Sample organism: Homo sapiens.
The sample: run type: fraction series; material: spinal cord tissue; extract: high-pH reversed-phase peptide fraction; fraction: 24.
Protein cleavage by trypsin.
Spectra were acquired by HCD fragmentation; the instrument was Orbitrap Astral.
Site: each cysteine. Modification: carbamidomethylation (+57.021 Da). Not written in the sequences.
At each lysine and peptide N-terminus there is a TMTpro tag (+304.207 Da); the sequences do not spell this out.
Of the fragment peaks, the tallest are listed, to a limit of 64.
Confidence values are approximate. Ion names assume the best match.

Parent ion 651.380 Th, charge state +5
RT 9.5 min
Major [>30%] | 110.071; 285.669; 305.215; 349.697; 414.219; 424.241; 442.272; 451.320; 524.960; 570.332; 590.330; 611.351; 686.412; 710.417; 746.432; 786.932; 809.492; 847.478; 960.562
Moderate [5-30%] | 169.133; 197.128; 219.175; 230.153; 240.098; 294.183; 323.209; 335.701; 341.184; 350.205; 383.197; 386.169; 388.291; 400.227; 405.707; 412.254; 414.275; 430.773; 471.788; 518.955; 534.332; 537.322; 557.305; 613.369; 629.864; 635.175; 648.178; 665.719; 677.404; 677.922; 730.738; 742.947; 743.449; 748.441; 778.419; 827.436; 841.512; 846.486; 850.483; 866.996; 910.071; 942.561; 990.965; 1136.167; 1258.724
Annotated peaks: b(1) = 442.272; y(2) = 611.351; b(4)++ = 414.219; b(3)++ = 349.697; y(3) = 710.417; internal-PTKD = 746.432; y(4) = 847.478; b(8)+++ = 524.960; immonium H = 110.071; y(16)+++ = 809.492; y(4)++ = 424.241; y(5) = 960.562; y(1) = 451.320; b(2) = 570.332; b(8)++ = 786.932; b(10)+++ = 590.330; y(9)++ = 686.412; whole tag = 305.215; b(2)++ = 285.669; b(4) = 827.436; b(4)-NH3++ = 405.707; b(9)+++ = 557.305; b(12)+++ = 665.719; y(6)++ = 537.322; a(1) = 414.275; internal-PV-CO = 169.133; internal-ILNA = 412.254; y(14)+++ = 743.449; y(10)++ = 742.947; b(8)-NH3++ = 778.419; internal-PV = 197.128; b(3)-NH3++ = 341.184; y(8)++ = 629.864; internal-PTKDPV = 942.561; y(8) = 1258.724; internal-QQE = 386.169
Potential peptides:
#1 HQQEPTKDPVILNALLHVCK - 0.99
Intensity explained: 74%
Protein's organism: Homo sapiens
Neutral mass: 3251.864 Da